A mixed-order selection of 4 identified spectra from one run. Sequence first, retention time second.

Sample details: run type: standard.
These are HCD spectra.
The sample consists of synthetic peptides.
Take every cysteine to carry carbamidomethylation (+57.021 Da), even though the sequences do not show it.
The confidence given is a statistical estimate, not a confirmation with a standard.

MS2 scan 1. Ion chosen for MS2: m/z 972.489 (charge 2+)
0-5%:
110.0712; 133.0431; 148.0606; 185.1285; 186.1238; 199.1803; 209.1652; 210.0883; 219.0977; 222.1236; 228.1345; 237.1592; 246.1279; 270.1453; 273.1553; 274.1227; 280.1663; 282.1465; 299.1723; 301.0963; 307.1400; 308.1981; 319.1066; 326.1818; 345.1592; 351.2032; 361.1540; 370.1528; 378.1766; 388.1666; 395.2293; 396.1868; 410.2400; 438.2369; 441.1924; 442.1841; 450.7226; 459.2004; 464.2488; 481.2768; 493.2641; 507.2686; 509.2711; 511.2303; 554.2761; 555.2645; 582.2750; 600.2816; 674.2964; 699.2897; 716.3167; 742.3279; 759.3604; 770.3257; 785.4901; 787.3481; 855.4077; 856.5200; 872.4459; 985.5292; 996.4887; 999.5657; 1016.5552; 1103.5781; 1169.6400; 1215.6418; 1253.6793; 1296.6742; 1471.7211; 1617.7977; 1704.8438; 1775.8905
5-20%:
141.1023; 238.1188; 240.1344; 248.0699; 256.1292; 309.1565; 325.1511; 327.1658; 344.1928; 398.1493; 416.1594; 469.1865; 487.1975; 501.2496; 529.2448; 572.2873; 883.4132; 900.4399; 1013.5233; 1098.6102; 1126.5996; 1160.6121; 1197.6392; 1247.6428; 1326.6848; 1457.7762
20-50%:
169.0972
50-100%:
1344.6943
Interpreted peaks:
148.0606: y1
219.0977: y2
785.4901: y7
856.5200: y8
1016.5552: y9
1103.5781: y10
1160.6121: y11
1247.6428: y12
1344.6943: y13
1457.7762: y14
1617.7977: y15
1704.8438: y16
1775.8905: y17
169.0972: b2
240.1344: b3
327.1658: b4
487.1975: b5
600.2816: b6
1326.6848: y13-18
222.1236: b3-18
309.1565: b4-18
469.1865: b5-18
582.2750: b6-18
141.1023: a2
299.1723: a4
459.2004: a5
572.2873: a6
185.1285: int(AL)
238.1188: int(PAS-18)
246.1279: int(CL-28)
248.0699: int(SC)
256.1292: int(PAS)
274.1227: int(CL)
301.0963: int(ASC-18)
319.1066: int(ASC)
361.1540: int(SCL)
416.1594: int(PASC)
529.2448: int(PASCL)
133.0431: imm C(cam)
Candidate: APASCLPSGSCARALLLAE
Certainty: high, 99%
RT: 43.5 min

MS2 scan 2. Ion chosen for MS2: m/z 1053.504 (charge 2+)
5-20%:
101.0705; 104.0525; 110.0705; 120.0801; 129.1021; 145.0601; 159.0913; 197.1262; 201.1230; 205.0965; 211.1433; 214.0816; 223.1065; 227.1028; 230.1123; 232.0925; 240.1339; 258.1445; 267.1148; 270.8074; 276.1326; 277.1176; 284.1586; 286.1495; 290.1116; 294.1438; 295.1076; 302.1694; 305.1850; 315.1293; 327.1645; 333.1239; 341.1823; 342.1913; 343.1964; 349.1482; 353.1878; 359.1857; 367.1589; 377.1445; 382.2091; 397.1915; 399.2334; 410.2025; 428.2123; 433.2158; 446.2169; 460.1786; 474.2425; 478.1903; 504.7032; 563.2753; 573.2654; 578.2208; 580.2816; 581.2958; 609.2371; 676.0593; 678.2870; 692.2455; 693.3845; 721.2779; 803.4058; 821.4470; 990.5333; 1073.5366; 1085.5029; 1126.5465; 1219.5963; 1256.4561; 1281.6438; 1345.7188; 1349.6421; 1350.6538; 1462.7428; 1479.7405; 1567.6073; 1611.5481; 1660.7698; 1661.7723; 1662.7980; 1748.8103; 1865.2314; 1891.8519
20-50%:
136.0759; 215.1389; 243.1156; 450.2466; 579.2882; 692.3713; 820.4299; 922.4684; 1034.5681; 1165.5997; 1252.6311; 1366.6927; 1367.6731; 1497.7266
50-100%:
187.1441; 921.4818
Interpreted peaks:
294.1438: y2
450.2466: y3
579.2882: y4
692.3713: y5
820.4299: y6
921.4818: y7
1034.5681: y8
1165.5997: y9
1252.6311: y10
1366.6927: y11
1497.7266: y12
1660.7698: y13
1891.8519: y16
215.1389: b2
302.1694: b3
359.1857: b4
446.2169: b5
276.1326: y2-18
277.1176: y2-17
433.2158: y3-17
803.4058: y6-17
1349.6421: y11-17
197.1262: b2-18
284.1586: b3-18
341.1823: b4-18
428.2123: b5-18
187.1441: a2
145.0601: int(SG)
201.1230: int(LS)
214.0816: int(SGS-18)
230.1123: int(TQ)
232.0925: int(SGS)
240.1339: int(LSG-18)
258.1445: int(LSG)
286.1495: int(ER)
333.1239: int(MNS)
343.1964: int(LTQ)
399.2334: int(IER)
101.0705: imm Q
104.0525: imm M
120.0801: imm F
136.0759: imm Y
1350.6538: y11-17+i
1661.7723: y13+i
Candidate: TLSGSYMNSMLTQIERQF
Certainty: high, 99%
RT: 59.7 min

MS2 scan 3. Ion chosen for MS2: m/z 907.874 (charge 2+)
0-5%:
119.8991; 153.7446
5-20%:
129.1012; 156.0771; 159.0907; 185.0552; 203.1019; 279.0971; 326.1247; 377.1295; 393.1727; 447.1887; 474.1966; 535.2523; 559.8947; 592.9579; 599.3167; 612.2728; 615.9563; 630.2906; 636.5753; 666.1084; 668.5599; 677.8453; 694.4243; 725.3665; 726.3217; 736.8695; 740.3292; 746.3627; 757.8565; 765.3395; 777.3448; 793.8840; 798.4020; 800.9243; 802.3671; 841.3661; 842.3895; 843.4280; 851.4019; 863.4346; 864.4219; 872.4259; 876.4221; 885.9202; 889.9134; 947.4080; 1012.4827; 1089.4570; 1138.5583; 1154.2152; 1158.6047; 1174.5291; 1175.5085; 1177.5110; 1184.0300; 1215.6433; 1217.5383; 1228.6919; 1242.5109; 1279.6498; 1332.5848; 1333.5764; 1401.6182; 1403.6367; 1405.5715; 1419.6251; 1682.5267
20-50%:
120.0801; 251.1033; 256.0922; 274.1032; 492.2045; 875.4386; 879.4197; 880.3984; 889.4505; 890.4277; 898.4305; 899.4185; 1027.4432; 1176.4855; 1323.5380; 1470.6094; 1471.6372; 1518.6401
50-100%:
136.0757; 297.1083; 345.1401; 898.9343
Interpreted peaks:
297.1083: y2
1089.4570: y9
1176.4855: y10
1323.5380: y11
1470.6094: y12
274.1032: b3
345.1401: b4
492.2045: b5
726.3217: b7
1217.5383: b11
1332.5848: b12
1403.6367: b13
1518.6401: b14
841.3661: b15(2+)
279.0971: y2-18
185.0552: b2-18
256.0922: b3-18
474.1966: b5-18
120.0801: imm F
136.0757: imm Y
Candidate: DSAAFFSTKFDDADYD
Certainty: high, 99%
RT: 44.4 min

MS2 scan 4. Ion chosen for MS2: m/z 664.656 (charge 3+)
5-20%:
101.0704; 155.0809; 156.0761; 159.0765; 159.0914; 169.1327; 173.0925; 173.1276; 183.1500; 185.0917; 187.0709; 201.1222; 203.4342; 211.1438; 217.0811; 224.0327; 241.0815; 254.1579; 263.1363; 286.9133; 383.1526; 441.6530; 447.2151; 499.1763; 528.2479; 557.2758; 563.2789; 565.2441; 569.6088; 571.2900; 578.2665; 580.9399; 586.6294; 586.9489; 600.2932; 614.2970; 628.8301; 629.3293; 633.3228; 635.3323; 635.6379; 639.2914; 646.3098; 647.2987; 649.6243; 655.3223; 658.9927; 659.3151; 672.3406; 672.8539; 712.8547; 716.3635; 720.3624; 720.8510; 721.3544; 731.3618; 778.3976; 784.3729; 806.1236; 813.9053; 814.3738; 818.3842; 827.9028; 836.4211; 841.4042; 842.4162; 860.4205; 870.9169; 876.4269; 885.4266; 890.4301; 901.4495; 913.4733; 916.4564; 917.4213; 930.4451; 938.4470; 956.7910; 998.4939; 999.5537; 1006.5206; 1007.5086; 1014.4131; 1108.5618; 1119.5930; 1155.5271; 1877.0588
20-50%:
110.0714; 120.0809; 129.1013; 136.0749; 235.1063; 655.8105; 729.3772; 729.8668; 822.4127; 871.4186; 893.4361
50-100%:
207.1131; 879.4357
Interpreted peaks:
571.2900: y5
836.4211: y7
893.4361: y8
447.2151: y8(2+)
1006.5206: y9
1119.5930: y10
628.8301: y11(2+)
672.3406: y12(2+)
729.3772: y13(2+)
822.4127: y14(2+)
879.4357: y15(2+)
235.1063: b2
647.2987: b11(2+)
159.0765: y2-18
818.3842: y7-18
720.3624: y13-18(2+)
720.8510: y13-17(2+)
813.9053: y14-17(2+)
870.9169: y15-17(2+)
207.1131: a2
658.9927: parent-17(3+)
101.0704: imm Q
110.0714: imm H
120.0809: imm F
159.0914: imm W
629.3293: y11(2+)+i
721.3544: y13-17(2+)+i
871.4186: y15-17(2+)+i
Candidate: SFNWNSHLIGHQRTHTG
Certainty: high, 99%
RT: 28.0 min